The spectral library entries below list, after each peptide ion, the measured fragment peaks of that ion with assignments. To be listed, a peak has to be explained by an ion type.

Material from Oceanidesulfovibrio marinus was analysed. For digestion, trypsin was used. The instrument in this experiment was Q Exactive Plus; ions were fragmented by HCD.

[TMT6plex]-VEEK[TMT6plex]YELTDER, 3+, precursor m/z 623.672
158.0922 = 37% y(1)-NH3,
175.1189 = 20% y(1),
230.1698 = 16% cleaved tag,
286.1506 = 4% y(2)-H2O,
301.2421 = 2% a(1),
304.1609 = 100% y(2),
329.2377 = 4% b(1),
458.2807 = 4% b(2),
472.7941 = 4% b(4)++,
554.3271 = 2% b(5)++,
617.6678 = 2% p-H2O+++,
618.8466 = 8% b(6)++,
633.3187 = 3% y(5),
650.3737 = 35% EK[TMT6plex]Y internal,
675.3873 = 4% b(7)++,
725.9113 = 2% b(8)++,
783.4263 = 69% b(9)++,
847.9442 = 5% b(10)++,
1411.7280 = 3% y(9)
Match probability: 99%

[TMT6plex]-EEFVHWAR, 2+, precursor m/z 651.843
110.0714 = 100% immonium H,
120.0809 = 15% immonium F,
158.0918 = 9% y(1)-NH3,
159.0913 = 18% immonium W,
175.1187 = 68% y(1),
230.1698 = 94% cleaved tag,
359.2121 = 16% b(1),
436.2281 = 34% b(5)++,
488.2565 = 15% b(2),
529.2668 = 12% b(6)++,
564.7869 = 11% b(7)++,
635.3208 = 12% b(3),
643.3310 = 26% p-NH3++,
716.3790 = 10% b(4)-H2O,
734.3925 = 30% b(4),
815.4237 = 10% y(6),
871.4512 = 20% b(5),
944.4723 = 11% y(7)
Match probability: 99%

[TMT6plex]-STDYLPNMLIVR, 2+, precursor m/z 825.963
104.0532 = 13% immonium M,
136.0756 = 13% immonium Y,
158.0924 = 7% y(1)-NH3,
175.1189 = 70% y(1),
212.1029 = 53% PN internal,
230.1701 = 77% cleaved tag,
257.1606 = 11% y(2)-NH3,
274.1868 = 7% y(2),
289.2068 = 10% a(1),
317.2018 = 26% b(1),
325.1866 = 18% LPN internal,
343.1425 = 11% PNM internal,
418.2502 = 8% b(2),
456.2271 = 8% LPNM internal,
533.2766 = 100% b(3),
696.3400 = 24% b(4),
781.4283 = 6% a(5),
809.4230 = 57% b(5),
816.9510 = 17% p-H2O++,
817.4479 = 20% p-NH3++,
842.4919 = 32% y(7),
955.5762 = 9% y(8),
1020.5203 = 12% b(7),
1118.6389 = 42% y(9),
1151.5597 = 11% b(8),
1264.6432 = 8% b(9),
1334.7117 = 11% y(11)
Match probability: 99%

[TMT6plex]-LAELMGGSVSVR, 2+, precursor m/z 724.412
158.0922 = 15% y(1)-NH3,
175.1188 = 88% y(1),
230.1699 = 84% cleaved tag,
257.1599 = 14% y(2)-NH3,
274.1868 = 100% y(2),
315.2585 = 12% a(1),
343.2538 = 27% b(1),
414.2910 = 10% b(2),
543.3330 = 18% b(3),
656.4194 = 10% b(4),
661.3644 = 9% y(7),
715.4008 = 8% p-H2O++,
787.4564 = 6% b(5),
792.4048 = 8% y(8),
905.4814 = 12% y(9),
988.5333 = 8% b(8),
1034.5287 = 7% y(10),
1105.5658 = 19% y(11)
Match probability: 99%